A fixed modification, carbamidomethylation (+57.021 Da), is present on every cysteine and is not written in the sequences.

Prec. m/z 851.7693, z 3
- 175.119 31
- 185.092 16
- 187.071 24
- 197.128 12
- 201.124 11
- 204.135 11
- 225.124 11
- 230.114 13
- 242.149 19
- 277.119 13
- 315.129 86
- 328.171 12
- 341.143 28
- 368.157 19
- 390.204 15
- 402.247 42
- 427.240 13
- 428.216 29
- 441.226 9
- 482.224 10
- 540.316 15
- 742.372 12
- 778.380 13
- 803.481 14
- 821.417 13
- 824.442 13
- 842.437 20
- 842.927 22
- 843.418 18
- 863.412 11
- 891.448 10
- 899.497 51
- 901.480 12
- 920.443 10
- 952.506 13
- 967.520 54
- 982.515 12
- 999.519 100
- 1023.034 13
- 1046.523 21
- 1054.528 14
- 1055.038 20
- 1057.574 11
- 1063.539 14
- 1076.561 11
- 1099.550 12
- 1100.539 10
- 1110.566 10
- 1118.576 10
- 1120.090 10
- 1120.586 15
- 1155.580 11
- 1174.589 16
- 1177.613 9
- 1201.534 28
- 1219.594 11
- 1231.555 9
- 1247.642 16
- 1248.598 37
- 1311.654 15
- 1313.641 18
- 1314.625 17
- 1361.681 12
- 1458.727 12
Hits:
1) DAQLQPMVVLFHQM[+15.9949]PPTSTIQR (0.99)
Mods: oxidation on M14; Formula: C112H181N31O33S2; Theoretical neutral mass: 2552.2879 Da; Mass error: -0.7 ppm; Intensity explained: 47%; Cleavages seen: 11 of 21; Protein match: Lactase/phlorizin hydrolase (Lct, F8VPT3); Location: 124-145; Protein's organism: Mus musculus; Neutral mass: 2552.286 Da; Residues whose order the peaks leave open: D1-A2, P6-V9, P15-Q21
Marked peaks:
y1: 175.119
b2: 187.071
b3: 315.129
internal PMV: 328.171
internal PMVV: 427.240
b4: 428.216
y8: 899.497
y17-64^2: 967.520
b9: 982.515
y17^2: 999.519
y9: 1046.523
y18-18^2: 1054.528
y18-17^2: 1055.038
y18^2: 1063.539
y19^2: 1120.090
y19^2 isotope: 1120.586
y10: 1174.589
y11-64: 1247.642
y11: 1311.654
b12-18: 1361.681
y12: 1458.727

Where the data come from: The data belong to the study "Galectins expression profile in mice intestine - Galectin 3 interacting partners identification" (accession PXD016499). The sample analysed here came from Mus musculus. Sample conditions: strain: C57BL/6; material: jejunum enterocytes. Enzymatic digestion was performed using trypsin. How were the ions fragmented? By HCD.